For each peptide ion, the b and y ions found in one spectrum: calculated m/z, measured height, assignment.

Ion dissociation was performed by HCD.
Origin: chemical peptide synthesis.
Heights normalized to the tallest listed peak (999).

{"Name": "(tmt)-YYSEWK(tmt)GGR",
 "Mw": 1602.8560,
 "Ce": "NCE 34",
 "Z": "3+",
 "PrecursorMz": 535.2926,
 "mz_array": [175.119, 232.140, 289.162, 323.714, 393.234, 416.753, 481.274, 524.790, 556.297, 606.322, 643.329, 658.358, 686.869, 715.379, 772.371, 958.451, 1211.637],
 "intensity_array": [390, 20, 100, 60, 250, 999, 100, 160, 180, 440, 180, 609, 210, 649, 529, 40, 20],
 "annotation": ["y1", "y2", "y3", "y4++", "b1", "y5++", "y6++", "y7++", "b2", "y8++", "b3", "b6++", "b7++", "b8++", "b4", "b5", "y8"]}

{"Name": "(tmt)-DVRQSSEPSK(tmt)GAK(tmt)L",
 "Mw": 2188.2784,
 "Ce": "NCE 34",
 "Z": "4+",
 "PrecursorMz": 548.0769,
 "mz_array": [300.687, 345.197, 516.270, 579.884, 615.703],
 "intensity_array": [100, 400, 200, 400, 999],
 "annotation": ["b3++", "b1", "b7++", "y7++", "y13+++"]}

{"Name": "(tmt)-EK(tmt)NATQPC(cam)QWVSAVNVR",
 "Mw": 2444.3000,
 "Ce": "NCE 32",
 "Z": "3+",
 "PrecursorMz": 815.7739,
 "mz_array": [175.119, 274.187, 358.739, 359.213, 388.230, 415.760, 451.279, 487.299, 501.803, 558.336, 565.832, 614.359, 645.368, 658.332, 694.374, 716.471, 744.436, 758.403, 830.514, 851.443, 900.977, 930.516, 944.493, 980.012, 1002.598, 1029.546, 1044.055, 1058.574, 1130.657, 1136.101, 1218.605, 1315.658, 1387.740, 1443.716, 1515.799, 1544.764],
 "intensity_array": [120, 20, 20, 40, 60, 60, 130, 40, 320, 90, 999, 40, 410, 160, 240, 10, 460, 330, 40, 140, 80, 340, 40, 20, 130, 20, 30, 190, 270, 80, 100, 490, 10, 30, 10, 30],
 "annotation": ["y1", "y2", "b2++", "b1", "y3", "b3++", "b4++", "y4", "b5++", "y5", "b6++", "b7++", "y6", "y11++", "b8++", "b2", "y7", "b9++", "b3", "b10++", "b11++", "y8", "b12++", "b13++", "b5", "b14++", "y16++", "y9", "b6", "b16++", "y10", "y11", "b8", "y12", "b9", "y13"]}

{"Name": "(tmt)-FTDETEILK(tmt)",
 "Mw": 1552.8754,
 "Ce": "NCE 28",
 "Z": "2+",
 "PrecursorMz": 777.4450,
 "mz_array": [376.276, 377.239, 478.286, 489.360, 593.313, 602.444, 722.356, 731.486, 823.404, 832.534, 952.446, 961.577, 1065.530, 1076.604, 1177.651, 1178.614],
 "intensity_array": [659, 440, 170, 400, 999, 300, 270, 120, 100, 240, 220, 490, 210, 90, 210, 270],
 "annotation": ["y1", "b1", "b2", "y2", "b3", "y3", "b4", "y4", "b5", "y5", "b6", "y6", "b7", "y7", "y8", "b8"]}

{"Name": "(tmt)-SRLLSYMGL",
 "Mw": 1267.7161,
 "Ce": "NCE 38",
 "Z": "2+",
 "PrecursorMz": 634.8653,
 "mz_array": [132.102, 189.123, 317.202, 320.164, 350.239, 393.755, 473.303, 475.287, 483.227, 540.807, 569.318, 586.387, 699.471, 786.503, 949.567, 952.528, 1080.607, 1137.629],
 "intensity_array": [330, 709, 30, 250, 160, 480, 120, 999, 20, 849, 649, 40, 60, 200, 340, 30, 90, 90],
 "annotation": ["y1", "y2", "b1", "y3", "b4++", "b5++", "b2", "b6++", "y4", "b7++", "b8++", "b3", "b4", "b5", "b6", "y8", "b7", "b8"]}